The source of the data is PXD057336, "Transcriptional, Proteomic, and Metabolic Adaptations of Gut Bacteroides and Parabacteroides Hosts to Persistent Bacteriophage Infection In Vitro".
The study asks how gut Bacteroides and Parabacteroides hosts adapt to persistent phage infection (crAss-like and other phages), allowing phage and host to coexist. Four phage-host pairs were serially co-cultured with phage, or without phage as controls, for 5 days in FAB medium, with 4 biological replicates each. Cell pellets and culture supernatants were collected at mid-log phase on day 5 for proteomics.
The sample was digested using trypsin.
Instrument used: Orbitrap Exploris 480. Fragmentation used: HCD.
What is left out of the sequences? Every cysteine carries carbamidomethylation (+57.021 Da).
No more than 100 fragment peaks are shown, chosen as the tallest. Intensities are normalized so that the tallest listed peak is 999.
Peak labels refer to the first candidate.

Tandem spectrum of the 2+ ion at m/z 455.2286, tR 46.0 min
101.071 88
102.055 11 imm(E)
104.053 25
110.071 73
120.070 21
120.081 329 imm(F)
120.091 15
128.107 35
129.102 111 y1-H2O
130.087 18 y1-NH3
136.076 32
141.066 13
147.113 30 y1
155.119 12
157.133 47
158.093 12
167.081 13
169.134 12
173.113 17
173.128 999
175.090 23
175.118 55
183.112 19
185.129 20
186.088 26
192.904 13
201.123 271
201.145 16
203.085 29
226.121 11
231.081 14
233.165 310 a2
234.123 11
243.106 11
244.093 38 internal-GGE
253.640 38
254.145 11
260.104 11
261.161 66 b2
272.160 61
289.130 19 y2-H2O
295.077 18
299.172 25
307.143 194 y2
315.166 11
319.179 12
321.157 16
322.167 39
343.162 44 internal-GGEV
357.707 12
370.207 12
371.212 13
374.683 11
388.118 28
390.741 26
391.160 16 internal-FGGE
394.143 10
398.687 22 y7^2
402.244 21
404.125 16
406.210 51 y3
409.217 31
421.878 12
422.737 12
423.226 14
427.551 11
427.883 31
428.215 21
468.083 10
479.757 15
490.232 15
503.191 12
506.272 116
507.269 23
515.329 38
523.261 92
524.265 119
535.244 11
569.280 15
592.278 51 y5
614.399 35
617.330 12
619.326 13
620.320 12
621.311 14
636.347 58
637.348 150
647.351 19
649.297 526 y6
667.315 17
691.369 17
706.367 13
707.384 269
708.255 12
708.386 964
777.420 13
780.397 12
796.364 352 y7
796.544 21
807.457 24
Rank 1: IFGGEVCK (prob. 99%)
Mods: only the fixed ones | Calculated monoisotopic mass: 908.4426 Da | Share of listed intensity explained: 32% | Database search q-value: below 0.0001 | Order not fixed by the main ion series: G4-E5